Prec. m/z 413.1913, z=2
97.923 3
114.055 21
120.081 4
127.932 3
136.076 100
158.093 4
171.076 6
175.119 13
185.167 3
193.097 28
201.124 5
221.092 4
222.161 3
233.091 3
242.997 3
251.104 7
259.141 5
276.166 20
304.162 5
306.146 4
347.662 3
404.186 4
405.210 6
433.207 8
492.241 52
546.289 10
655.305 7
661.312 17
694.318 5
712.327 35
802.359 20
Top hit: (ac)-AGYSETR
Match confidence: confident, 99%
Elemental formula: C34H52N10O14
Monoisotopic mass: 824.3664 Da
Source protein: Uncharacterized protein (RvY_01002-1, A0A1D1UES0)
Position in protein: 2-8
Neutral mass: 824.368 Da
Peaks accounted for:
m/z 114.055: b1
m/z 136.076: Y immonium
m/z 158.093: y1-NH3
m/z 171.076: b2
m/z 175.119: y1
m/z 193.097: GY-CO internal
m/z 221.092: GY internal
m/z 233.091: YS-H2O internal
m/z 251.104: YS internal
m/z 259.141: y2-NH3
m/z 276.166: y2
m/z 306.146: a3
m/z 347.662: y6-H2O++
m/z 404.186: parent-H2O++
m/z 405.210: y3
m/z 492.241: y4
m/z 655.305: y5
m/z 694.318: y6-H2O
m/z 712.327: y6

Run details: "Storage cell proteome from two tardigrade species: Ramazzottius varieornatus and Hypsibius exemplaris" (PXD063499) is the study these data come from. Species in the dataset: Ramazzottius varieornatus and Hypsibius exemplaris. Sample conditions: material: storage cells; treatment: starved 48 h. Digest: trypsin. The spectra come from Orbitrap Exploris 480, and fragmentation was by HCD.